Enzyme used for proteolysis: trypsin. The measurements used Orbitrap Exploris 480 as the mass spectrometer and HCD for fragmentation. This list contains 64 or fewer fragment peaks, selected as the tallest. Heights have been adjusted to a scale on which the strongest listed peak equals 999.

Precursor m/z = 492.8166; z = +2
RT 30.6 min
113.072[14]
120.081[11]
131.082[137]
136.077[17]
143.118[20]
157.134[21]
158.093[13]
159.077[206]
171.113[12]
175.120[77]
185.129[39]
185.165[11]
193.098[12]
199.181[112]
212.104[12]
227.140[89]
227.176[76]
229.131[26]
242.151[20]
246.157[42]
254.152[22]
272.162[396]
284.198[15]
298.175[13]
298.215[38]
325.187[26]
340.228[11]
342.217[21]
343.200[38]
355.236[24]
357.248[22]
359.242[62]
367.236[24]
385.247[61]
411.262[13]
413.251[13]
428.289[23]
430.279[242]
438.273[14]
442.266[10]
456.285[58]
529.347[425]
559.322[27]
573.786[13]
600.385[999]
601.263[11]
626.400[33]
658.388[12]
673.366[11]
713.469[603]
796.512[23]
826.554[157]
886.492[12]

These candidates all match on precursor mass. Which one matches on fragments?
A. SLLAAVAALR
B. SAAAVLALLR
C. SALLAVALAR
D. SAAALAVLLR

Selected: C, SALLAVALAR. Matched b and y ions stand at 7 for A, 3 for B, 12 for C and 3 for D.

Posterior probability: 0.99
Assignments: y1 at 175.12, y2 at 246.16, y3 at 359.24, y4 at 430.28, y5 at 529.35, y6 at 600.39, y7 at 713.47, y8 at 826.55, b2 at 159.08, b3 at 272.16, b4 at 385.25, b5 at 456.29, y1-NH3 at 158.09, y2-NH3 at 229.13, y3-NH3 at 342.22, y4-NH3 at 413.25, b3-H2O at 254.15, b4-H2O at 367.24, b5-H2O at 438.27, a2 at 131.08, a4 at 357.25, a5 at 428.29, int(AV-CO) at 143.12, int(AL-CO) at 157.13, int(AV) at 171.11, int(AL) at 185.13, int(LL-CO) at 199.18, int(LL) at 227.18, int(AVA) at 242.15, int(LAV) at 284.20, int(ALL) at 298.22, int(LAVA) at 355.24